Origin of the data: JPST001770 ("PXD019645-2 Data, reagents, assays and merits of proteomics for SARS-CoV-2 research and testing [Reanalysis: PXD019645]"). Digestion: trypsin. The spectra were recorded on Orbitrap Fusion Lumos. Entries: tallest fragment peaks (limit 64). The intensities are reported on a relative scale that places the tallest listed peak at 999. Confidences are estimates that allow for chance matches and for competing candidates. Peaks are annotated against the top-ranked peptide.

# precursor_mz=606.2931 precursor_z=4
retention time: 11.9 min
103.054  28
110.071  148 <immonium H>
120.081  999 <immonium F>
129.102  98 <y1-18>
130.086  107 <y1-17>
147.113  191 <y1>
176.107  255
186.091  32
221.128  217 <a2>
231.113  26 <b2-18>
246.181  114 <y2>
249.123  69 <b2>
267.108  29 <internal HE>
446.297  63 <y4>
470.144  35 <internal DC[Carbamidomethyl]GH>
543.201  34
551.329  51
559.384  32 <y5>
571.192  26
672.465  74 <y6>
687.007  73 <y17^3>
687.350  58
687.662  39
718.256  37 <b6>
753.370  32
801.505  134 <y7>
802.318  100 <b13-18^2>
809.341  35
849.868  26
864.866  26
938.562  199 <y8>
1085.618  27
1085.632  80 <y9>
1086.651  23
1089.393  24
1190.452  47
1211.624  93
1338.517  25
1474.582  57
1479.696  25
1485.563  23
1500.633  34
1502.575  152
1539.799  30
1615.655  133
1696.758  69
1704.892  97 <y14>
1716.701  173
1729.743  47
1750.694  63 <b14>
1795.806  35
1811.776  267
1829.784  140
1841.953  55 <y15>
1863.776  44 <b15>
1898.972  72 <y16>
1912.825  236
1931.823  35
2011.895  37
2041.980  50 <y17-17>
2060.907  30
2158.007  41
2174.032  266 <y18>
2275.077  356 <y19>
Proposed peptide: FTDC[Carbamidomethyl]GHFQNTEFHELITVVK [confident, 99%]
Modifications: carbamidomethylation on C4; Calculated monoisotopic mass: 2421.1423 Da; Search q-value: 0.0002; Observed mass: 2421.143 Da